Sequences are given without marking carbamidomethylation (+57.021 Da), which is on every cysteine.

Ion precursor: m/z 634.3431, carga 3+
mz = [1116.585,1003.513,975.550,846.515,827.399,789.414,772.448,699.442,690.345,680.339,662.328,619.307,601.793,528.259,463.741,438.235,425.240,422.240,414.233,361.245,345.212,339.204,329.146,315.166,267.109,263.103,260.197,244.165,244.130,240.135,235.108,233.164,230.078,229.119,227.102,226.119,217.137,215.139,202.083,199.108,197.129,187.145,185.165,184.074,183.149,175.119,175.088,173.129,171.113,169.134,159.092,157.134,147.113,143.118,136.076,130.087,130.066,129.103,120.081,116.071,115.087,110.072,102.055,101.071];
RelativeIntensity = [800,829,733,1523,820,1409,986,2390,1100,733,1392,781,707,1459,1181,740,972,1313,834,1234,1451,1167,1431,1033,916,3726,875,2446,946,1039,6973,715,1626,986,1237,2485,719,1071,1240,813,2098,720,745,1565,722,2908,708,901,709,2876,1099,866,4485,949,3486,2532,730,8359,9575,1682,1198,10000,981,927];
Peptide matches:
1. DFIKDAVHEFPQLTIK (0.99)
Elemental formula: C89H137N21O25; Theoretical neutral mass: 1900.0094 Da; Precursor mass error: -1.0 ppm; Explained intensity: 64%; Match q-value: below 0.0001; Taxon: Neurospora crassa; Precursor neutral mass: 1900.007 Da; Order not fixed by the main ion series: D1-F2, I3-D5, P11-L13
Labelled peaks: 101.071: imm Q, 102.055: imm E, 110.072: imm H, 120.081: imm F, 129.103: y1-18, 130.087: y1-17, 143.118: AV-28 internal, 147.113: y1, 171.113: AV internal, 187.145: LT-28 internal, 197.129: LT-18 internal, 215.139: LT internal, 226.119: PQ internal, 235.108: a2, 244.130: b4-17^2, 260.197: y2, 263.103: b2, 267.109: HE internal, 315.166: KDA internal, 339.204: PQL internal, 361.245: y3, 414.233: KDAV internal, 463.741: b8^2, 528.259: b9^2, 601.793: b10^2, 619.307: b5, 690.345: b6, 699.442: y6, 789.414: b7, 846.515: y7, 975.550: y8

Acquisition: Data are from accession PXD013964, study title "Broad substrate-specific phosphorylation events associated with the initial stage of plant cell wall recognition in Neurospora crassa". Taxonomy: Neurospora crassa. Sample conditions: strain: FGSC 2489; genotype: wild type; medium: Vogel's salts, pre-grown on 2% sucrose; treatment: D-galacturonic acid + L-rhamnose; dose: 1 mM each; time: 2 minute. Peptides were generated by digestion with trypsin. Source instrument: Q Exactive.